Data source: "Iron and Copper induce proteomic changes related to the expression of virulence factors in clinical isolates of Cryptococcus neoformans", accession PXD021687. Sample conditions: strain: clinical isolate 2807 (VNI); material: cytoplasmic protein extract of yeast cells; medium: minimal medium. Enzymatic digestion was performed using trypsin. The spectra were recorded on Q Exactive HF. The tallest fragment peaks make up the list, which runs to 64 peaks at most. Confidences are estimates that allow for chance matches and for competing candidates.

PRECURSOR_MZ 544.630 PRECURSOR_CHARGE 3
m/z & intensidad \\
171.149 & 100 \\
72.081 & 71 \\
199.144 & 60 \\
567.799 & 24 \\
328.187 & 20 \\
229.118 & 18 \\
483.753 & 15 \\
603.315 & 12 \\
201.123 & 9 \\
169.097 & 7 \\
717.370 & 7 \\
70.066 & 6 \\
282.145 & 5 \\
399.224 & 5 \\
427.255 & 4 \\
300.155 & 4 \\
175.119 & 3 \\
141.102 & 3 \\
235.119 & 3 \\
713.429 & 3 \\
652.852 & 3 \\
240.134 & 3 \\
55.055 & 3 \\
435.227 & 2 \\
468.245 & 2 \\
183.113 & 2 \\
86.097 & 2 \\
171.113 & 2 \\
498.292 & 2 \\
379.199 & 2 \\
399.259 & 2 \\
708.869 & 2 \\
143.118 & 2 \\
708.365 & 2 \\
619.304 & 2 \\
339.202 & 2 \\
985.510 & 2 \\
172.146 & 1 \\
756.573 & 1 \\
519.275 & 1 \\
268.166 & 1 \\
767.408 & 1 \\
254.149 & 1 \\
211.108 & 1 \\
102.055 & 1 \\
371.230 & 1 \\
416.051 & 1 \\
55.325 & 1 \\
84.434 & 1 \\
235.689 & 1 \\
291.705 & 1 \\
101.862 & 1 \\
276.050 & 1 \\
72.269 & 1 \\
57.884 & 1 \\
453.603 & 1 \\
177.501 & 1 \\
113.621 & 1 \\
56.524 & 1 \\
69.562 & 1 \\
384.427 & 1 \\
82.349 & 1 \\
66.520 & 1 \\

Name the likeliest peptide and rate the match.
VVEVAPAPHLEESVR
Confidence: 99%

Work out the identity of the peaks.
171.149: a2+, 72.081: V immonium, 199.144: b2+, 567.799: y10++, 328.187: b3+, 229.118: int VE, 483.753: y8++, 603.315: y11++, 201.123: int VE-CO, 169.097: int AP, 717.370: y13++, 70.066: P immonium, 282.145: int EVA-H2O, 399.224: int VEVA, 427.255: b4+, 300.155: int EVA, 175.119: y1+, 141.102: int AP-CO, 235.119: int PH, 652.852: y12++, 240.134: int APA, 435.227: y7++, 86.097: L/I immonium, 171.113: int VA, 498.292: b5+, 399.259: a4+, 708.869: y13-H2O++ isotope, 143.118: int VA-CO, 708.365: y13-H2O++, 619.304: y5+, 339.202: int VAPA, 519.275: y9++, 268.166: int VAP, 211.108: int VE-H2O, 102.055: E immonium

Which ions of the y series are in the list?
y1, y5, y7, y8, y9, y10, y11, y12 and y13.

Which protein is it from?
Pyruvate carboxylase (CNAG_05907, J9VP17), residues 291 to 305.

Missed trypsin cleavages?
None.

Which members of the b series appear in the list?
b2, b3, b4 and b5.